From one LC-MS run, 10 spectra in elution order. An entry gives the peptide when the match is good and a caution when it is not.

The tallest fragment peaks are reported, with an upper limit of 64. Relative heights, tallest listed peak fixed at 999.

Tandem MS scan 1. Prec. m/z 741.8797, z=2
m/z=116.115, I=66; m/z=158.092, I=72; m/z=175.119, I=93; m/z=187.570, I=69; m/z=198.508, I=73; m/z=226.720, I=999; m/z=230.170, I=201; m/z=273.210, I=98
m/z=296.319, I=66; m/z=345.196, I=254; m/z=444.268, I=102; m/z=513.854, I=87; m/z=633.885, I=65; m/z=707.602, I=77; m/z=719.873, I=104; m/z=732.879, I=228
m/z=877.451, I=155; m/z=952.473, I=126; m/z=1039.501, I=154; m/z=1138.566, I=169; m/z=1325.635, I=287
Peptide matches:
#1 [TMT6plex]-DVSGTSTVSSTGR, 90%
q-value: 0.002
Order not fixed by the main ion series: G4-T7, V8-G12
Fragment assignments: y1 (175.12); y10 (952.47); y11 (1039.50); y12 (1138.57); b1 (345.20); b2 (444.27); b7 (877.45); y1-NH3 (158.09); precursor-H2O 2+ (732.88); cleaved tag (230.17)

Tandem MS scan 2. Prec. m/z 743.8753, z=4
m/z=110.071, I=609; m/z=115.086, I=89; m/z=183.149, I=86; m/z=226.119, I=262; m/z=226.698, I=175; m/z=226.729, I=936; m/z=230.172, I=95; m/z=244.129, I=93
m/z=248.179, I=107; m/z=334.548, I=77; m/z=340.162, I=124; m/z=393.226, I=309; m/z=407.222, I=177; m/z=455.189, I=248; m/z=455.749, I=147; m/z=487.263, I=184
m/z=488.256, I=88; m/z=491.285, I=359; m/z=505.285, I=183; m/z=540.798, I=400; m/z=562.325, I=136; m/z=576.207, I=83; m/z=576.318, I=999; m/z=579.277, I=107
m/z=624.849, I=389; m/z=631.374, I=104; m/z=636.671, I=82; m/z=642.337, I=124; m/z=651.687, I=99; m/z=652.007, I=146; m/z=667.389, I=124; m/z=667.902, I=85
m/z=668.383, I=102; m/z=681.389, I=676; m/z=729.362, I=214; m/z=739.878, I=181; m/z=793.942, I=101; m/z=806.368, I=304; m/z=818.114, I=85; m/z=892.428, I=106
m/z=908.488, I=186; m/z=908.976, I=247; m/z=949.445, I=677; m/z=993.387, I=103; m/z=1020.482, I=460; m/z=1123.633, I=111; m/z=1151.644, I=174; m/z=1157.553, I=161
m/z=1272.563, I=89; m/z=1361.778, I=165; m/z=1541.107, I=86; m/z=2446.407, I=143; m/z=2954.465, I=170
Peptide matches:
#1 [TMT6plex]-NRPSEPVAAPLPQNDHAGYGGQPAGSR, 99%
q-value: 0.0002
Order not fixed by the main ion series: N1-E5, P12-Q13, G20-Q22, P23-R27
Fragment assignments: y5 (487.26); y5 2+ (244.13); y8 (729.36); y9 (892.43); y10 (949.45); y11 (1020.48); y12 (1157.55); y12 2+ (579.28); y13 (1272.56); y16 2+ (806.37); b5 2+ (407.22); b6 2+ (455.75); b7 2+ (505.29); b8 2+ (540.80); b9 (1151.64); b9 2+ (576.32); b10 2+ (624.85); b11 (1361.78); b11 2+ (681.39); b13 2+ (793.94); b15 2+ (908.49); b16 3+ (651.69); a9 (1123.63); internal-PQ (226.12); internal-PQN (340.16); internal-PQND (455.19); imm H (110.07); cleaved tag (230.17); b15 2+ iso1 (908.98)

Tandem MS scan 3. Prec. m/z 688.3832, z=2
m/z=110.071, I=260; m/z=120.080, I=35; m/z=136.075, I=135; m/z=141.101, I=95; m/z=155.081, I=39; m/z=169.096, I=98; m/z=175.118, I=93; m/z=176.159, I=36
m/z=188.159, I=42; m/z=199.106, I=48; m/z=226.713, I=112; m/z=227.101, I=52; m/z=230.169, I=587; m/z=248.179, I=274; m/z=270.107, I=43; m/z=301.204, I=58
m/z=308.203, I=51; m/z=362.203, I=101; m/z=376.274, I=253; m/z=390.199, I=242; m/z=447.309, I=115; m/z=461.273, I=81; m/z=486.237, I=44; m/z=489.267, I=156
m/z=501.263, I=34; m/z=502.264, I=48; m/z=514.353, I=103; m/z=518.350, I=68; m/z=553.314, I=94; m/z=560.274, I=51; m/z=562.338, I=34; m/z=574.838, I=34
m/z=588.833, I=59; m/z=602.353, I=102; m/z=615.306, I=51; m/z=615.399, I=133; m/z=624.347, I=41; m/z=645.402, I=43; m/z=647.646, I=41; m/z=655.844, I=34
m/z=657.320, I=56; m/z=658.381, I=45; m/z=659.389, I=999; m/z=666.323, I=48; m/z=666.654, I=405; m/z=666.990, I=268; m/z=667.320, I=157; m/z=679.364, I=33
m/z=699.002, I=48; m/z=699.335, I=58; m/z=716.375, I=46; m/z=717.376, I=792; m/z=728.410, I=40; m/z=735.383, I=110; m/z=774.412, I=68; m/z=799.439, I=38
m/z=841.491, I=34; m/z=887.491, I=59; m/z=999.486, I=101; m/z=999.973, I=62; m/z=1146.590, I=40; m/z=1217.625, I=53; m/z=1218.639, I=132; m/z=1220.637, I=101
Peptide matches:
#1 [TMT6plex]-C[Carbamidomethyl]VLDPGEK[TMT6plex], 99%
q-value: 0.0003
Order not fixed by the main ion series: G6-E7
Fragment assignments: y1 (376.27); y3 (562.34); y4 (659.39); y5 (774.41); b1 (390.20); b2 (489.27); b3 (602.35); b4 (717.38); a1 (362.20); a2 (461.27); internal-DPG (270.11); cleaved tag (230.17)

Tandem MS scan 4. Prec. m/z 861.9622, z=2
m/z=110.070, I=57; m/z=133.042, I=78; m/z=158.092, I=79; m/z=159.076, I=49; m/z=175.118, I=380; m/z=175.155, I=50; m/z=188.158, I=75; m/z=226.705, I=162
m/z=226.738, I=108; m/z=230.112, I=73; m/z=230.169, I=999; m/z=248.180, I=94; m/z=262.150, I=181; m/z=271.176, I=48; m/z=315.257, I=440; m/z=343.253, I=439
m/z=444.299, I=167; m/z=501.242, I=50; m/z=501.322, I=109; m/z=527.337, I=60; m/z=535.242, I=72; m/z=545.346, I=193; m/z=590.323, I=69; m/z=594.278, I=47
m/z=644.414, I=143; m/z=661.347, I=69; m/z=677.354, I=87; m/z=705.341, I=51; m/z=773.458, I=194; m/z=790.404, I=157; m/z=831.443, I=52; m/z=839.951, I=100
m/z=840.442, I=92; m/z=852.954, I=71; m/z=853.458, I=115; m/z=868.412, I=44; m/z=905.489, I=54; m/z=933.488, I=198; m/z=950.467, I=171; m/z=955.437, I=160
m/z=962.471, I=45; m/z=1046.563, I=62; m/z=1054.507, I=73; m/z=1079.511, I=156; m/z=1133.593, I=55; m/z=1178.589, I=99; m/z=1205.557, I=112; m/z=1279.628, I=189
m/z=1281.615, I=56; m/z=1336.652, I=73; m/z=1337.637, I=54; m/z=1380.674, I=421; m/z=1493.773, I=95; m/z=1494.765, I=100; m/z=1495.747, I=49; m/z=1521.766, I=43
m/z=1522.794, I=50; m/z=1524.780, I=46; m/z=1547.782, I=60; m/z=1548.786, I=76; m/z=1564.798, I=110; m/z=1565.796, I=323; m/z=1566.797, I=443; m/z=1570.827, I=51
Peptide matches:
#1 [TMT6plex]-ITTVEC[Carbamidomethyl]LSGTGSLR, 99%
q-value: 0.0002
Order not fixed by the main ion series: G9-L13
Fragment assignments: y1 (175.12); y6 (590.32); y7 (677.35); y9 (950.47); y10 (1079.51); y11 (1178.59); y12 (1279.63); y13 (1380.67); b1 (343.25); b2 (444.30); b3 (545.35); b4 (644.41); b5 (773.46); b6 (933.49); b7 (1046.56); b8 (1133.59); y1-NH3 (158.09); y2-NH3 (271.18); b3-H2O (527.34); a1 (315.26); a6 (905.49); precursor-H2O 2+ (852.95); precursor-NH3 2+ (853.46); internal-GT (159.08); imm C(cam) (133.04); cleaved tag (230.17)

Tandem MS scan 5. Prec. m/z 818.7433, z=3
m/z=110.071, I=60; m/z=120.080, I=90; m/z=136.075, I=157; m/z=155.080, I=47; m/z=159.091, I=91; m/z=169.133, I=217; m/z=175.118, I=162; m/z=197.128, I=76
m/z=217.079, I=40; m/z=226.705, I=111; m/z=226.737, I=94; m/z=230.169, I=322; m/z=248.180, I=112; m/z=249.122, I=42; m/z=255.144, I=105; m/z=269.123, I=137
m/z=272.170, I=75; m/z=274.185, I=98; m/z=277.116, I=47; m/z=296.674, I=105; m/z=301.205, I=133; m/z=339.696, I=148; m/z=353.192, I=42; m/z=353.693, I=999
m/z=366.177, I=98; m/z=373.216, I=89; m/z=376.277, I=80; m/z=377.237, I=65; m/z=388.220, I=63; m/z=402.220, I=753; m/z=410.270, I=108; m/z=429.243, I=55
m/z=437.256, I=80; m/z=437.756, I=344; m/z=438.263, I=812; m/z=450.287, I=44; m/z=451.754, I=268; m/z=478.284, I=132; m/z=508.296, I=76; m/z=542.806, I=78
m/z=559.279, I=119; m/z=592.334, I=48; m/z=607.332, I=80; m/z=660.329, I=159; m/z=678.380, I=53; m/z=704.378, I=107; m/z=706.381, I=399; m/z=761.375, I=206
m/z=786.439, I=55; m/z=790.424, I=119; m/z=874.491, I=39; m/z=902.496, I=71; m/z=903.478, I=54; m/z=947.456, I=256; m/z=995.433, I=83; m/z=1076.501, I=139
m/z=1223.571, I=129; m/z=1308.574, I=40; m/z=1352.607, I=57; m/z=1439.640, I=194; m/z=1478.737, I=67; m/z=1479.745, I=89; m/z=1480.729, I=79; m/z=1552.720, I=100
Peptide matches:
#1 [TMT6plex]-AHPGNPVISEFEWTTGETPR, 99%
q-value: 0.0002
Order not fixed by the main ion series: P3-G4, G16-E17
Fragment assignments: y1 (175.12); y2 (272.17); y3 (373.22); y5 (559.28); y6 (660.33); y7 (761.38); y8 (947.46); y9 (1076.50); y10 (1223.57); y11 (1352.61); y12 (1439.64); y13 (1552.72); b1 (301.21); b2 (438.26); b4 (592.33); b4 2+ (296.67); b5 (706.38); b5 2+ (353.69); b6 2+ (402.22); b7 (902.50); b7 2+ (451.75); b8 2+ (508.30); y2-NH3 (255.14); b9-H2O 2+ (542.81); b10-H2O 2+ (607.33); a2 (410.27); a5 (678.38); internal-PG (155.08); internal-PV-CO (169.13); internal-PV (197.13); internal-SE (217.08); internal-EF-CO (249.12); internal-PGN (269.12); internal-EF (277.12); internal-PGNP (366.18); imm H (110.07); imm F (120.08); imm W (159.09); cleaved tag (230.17)

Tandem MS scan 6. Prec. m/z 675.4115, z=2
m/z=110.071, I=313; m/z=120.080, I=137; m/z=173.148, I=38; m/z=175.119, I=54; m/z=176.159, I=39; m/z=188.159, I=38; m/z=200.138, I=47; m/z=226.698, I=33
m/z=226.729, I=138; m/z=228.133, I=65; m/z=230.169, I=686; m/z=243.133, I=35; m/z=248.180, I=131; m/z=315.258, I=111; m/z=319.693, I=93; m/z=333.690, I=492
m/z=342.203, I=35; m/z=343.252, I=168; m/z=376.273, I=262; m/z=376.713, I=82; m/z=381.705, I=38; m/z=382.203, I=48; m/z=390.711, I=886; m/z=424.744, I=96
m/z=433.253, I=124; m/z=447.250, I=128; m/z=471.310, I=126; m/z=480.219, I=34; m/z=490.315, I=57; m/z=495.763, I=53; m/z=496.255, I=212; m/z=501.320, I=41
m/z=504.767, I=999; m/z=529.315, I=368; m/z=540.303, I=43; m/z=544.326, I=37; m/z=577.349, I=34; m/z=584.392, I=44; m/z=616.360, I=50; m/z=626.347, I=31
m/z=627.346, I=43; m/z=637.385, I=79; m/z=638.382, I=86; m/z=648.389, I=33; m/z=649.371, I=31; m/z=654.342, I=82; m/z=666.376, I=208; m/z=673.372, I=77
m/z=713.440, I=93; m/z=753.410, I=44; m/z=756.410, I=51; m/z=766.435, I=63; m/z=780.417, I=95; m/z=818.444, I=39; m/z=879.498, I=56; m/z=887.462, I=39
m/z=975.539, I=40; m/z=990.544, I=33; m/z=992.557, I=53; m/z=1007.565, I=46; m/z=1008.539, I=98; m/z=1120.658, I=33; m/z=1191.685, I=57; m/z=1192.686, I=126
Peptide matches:
#1 [TMT6plex]-LQLEFNK[TMT6plex], 99%
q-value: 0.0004
Order not fixed by the main ion series: none
Fragment assignments: y1 (376.27); y2 (490.32); y3 (637.39); y6 (1007.57); b1 (343.25); b2 (471.31); b3 (584.39); b4 (713.44); y6-NH3 (990.54); a1 (315.26); imm F (120.08); cleaved tag (230.17)

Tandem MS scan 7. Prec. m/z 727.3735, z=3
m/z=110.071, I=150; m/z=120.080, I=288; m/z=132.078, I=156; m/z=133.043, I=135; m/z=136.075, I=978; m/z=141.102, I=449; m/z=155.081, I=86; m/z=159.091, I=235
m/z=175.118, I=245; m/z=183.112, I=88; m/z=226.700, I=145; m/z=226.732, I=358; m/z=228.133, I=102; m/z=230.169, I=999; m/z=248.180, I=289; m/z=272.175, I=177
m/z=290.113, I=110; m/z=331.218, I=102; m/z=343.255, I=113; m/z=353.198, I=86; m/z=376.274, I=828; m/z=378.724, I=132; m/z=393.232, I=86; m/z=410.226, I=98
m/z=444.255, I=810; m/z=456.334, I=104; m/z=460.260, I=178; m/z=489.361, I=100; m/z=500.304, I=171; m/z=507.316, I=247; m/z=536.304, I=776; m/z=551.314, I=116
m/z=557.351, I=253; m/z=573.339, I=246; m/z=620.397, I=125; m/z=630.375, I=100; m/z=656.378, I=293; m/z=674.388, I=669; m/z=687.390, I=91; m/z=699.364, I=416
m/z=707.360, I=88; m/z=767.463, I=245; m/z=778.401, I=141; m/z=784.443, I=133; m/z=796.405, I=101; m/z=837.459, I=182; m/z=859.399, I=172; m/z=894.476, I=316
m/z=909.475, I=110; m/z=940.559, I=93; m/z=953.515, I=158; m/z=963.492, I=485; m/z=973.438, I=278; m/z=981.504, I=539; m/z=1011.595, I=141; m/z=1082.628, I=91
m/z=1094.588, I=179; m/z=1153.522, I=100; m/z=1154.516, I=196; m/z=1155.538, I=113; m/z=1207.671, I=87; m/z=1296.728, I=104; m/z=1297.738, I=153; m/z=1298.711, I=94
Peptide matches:
#1 [TMT6plex]-TELTYGSLLNC[Carbamidomethyl]YC[Carbamidomethyl]K[TMT6plex], 99%
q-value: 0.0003
Order not fixed by the main ion series: none
Fragment assignments: y1 (376.27); y2 (536.30); y3 (699.36); y4 (859.40); y5 (973.44); b1 (331.22); b2 (460.26); b3 (573.34); b4 (674.39); b5 (837.46); b6 (894.48); b7 (981.50); b8 (1094.59); b9 (1207.67); b4-H2O (656.38); b7-H2O (963.49); a7 (953.52); internal-LN (228.13); imm C(cam) (133.04); imm Y (136.08); cleaved tag (230.17)

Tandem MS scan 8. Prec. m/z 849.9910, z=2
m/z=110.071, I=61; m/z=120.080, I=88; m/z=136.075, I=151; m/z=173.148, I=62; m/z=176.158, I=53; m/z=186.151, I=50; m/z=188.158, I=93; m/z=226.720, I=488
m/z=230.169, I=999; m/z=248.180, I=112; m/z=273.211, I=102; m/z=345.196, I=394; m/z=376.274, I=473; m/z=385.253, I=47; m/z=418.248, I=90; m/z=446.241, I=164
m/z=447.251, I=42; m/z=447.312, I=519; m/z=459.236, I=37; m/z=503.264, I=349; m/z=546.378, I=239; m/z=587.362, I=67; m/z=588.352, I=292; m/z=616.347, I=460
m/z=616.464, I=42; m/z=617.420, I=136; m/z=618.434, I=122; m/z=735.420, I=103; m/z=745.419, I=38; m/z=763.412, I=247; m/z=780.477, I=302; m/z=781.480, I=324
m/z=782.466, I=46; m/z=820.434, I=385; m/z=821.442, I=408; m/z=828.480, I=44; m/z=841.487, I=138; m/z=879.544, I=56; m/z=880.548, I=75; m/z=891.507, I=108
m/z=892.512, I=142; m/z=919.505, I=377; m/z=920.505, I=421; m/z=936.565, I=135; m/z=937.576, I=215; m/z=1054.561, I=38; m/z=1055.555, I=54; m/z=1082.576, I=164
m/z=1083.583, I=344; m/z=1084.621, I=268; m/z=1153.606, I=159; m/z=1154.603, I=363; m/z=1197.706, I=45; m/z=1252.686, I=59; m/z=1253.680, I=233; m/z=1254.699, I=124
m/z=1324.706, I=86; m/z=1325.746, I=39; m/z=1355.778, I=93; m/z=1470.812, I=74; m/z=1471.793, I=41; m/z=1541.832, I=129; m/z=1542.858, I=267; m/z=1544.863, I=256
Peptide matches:
#1 [TMT6plex]-DTGLFGVYAVAK[TMT6plex], 99%
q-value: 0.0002
Order not fixed by the main ion series: none
Fragment assignments: y1 (376.27); y2 (447.31); y3 (546.38); y4 (617.42); y5 (780.48); y6 (879.54); y7 (936.57); b1 (345.20); b2 (446.24); b3 (503.26); b4 (616.35); b5 (763.41); b6 (820.43); b7 (919.51); b8 (1082.58); b9 (1153.61); a2 (418.25); a4 (588.35); a5 (735.42); a7 (891.51); a8 (1054.56); imm F (120.08); imm Y (136.08); cleaved tag (230.17); b2 iso1 (447.25); b6 iso1 (821.44); b7 iso1 (920.51)

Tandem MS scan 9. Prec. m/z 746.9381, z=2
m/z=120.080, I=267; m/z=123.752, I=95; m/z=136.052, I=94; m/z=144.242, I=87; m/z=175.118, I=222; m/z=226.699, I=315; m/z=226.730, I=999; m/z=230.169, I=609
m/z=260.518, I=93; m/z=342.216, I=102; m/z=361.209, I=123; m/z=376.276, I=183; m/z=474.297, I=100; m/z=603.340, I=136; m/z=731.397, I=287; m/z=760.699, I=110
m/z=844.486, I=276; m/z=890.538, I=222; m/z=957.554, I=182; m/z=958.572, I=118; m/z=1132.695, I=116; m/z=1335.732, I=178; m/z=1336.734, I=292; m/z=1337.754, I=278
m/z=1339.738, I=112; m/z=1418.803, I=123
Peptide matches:
#1 [TMT6plex]-MLEQLLIFTR, 99%
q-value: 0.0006
Order not fixed by the main ion series: I7-T9
Fragment assignments: y1 (175.12); y7 (890.54); y9 (1132.70); b1 (361.21); b2 (474.30); b3 (603.34); b4 (731.40); b5 (844.49); b6 (957.55); imm F (120.08); cleaved tag (230.17); b6 iso1 (958.57)

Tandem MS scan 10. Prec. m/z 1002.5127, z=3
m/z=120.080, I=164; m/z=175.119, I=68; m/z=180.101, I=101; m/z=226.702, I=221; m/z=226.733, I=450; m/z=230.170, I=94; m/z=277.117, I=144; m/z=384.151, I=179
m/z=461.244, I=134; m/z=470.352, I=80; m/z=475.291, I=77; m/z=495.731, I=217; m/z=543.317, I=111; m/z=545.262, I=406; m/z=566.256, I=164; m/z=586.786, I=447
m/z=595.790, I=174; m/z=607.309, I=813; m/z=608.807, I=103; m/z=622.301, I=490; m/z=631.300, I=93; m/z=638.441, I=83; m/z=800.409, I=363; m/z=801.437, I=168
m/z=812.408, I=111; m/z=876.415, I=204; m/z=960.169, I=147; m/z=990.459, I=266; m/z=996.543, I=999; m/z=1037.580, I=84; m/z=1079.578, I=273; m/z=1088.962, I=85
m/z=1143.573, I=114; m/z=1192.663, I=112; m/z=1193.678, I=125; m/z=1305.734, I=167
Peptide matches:
#1 [TMT6plex]-M[Oxidation]VMPGDNVTAVFELIM[Oxidation]PVPLETGQR, 65%
#2 [TMT6plex]-MVM[Oxidation]PGDNVTAVFELIM[Oxidation]PVPLETGQR, 20%
Fragment assignments (first sequence): y1 (175.12); y4 (461.24); y7 (800.41); y9 (996.54); y10 (1143.57); b3 (607.31); b6 (876.42); b7 (990.46); y10-CH4SO (1079.58); y11-CH4SO (1192.66); y12-CH4SO (1305.73); b3-CH4SO (543.32); b6-CH4SO (812.41); internal-PGDN (384.15); imm F (120.08); cleaved tag (230.17); y11-CH4SO iso1 (1193.68)

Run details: Species of origin: Arabidopsis thaliana. Sample conditions: material: whole seedlings. Cleaved with trypsin. Acquisition: HCD on Q Exactive.